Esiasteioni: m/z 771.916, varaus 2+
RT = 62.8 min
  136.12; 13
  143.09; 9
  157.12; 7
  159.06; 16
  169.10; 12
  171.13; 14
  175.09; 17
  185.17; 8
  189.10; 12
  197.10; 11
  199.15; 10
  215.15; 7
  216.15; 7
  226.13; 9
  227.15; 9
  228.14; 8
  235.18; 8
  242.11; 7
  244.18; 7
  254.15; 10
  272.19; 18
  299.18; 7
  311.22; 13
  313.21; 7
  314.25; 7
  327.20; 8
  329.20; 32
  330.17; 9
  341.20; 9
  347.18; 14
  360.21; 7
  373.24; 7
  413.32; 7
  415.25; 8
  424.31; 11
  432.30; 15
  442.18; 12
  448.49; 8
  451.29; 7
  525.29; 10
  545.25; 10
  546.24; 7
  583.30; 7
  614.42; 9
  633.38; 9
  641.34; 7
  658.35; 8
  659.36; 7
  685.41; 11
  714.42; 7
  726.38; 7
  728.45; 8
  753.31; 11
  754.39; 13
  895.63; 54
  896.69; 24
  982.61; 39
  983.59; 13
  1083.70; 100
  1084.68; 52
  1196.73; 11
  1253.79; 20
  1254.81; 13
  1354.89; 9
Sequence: STTGITSPLAYLYR
Match confidence: 99%
Modified residues: none
Molecular formula: C70H111N17O22
Intensity explained: 60%
Bond coverage: 10 of 13
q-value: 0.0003
Protein's organism: Trypanosoma brucei
Precursor neutral mass: 1541.817 Da
Order taken from the database: S1-T2, P8-L9, L12-Y13
Ion assignments: 136.12 (Imm-Y) | 157.12 (y1-H2O) | 171.13 (b2-H2O) | 175.09 (y1) | 189.10 (b2) | 272.19 (b3-H2O) | 329.20 (b4-H2O) | 347.18 (b4) | 432.30 (a5) | 442.18 (b5-H2O) | 448.49 (y7(2+)) | 451.29 (y3) | 614.42 (y4) | 685.41 (y5) | 895.63 (y7) | 896.69 (y7 M+1) | 982.61 (y8) | 983.59 (y8 M+1) | 1083.70 (y9) | 1084.68 (y9 M+1) | 1196.73 (y10) | 1253.79 (y11) | 1254.81 (y11 M+1) | 1354.89 (y12)

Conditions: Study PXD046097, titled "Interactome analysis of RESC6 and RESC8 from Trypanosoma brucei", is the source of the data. Sample: Trypanosoma brucei. Recorded for this sample: strain: procyclic form 29-13; material: mitochondrial extract; extract: streptavidin pulldown of biotinylated proteins; genotype: RESC6-TurboID, RESC14 RNAi. Cleavage enzyme: trypsin. Acquired on Orbitrap Fusion Lumos with HCD. Fragment m/z values are accurate only to about 0.5.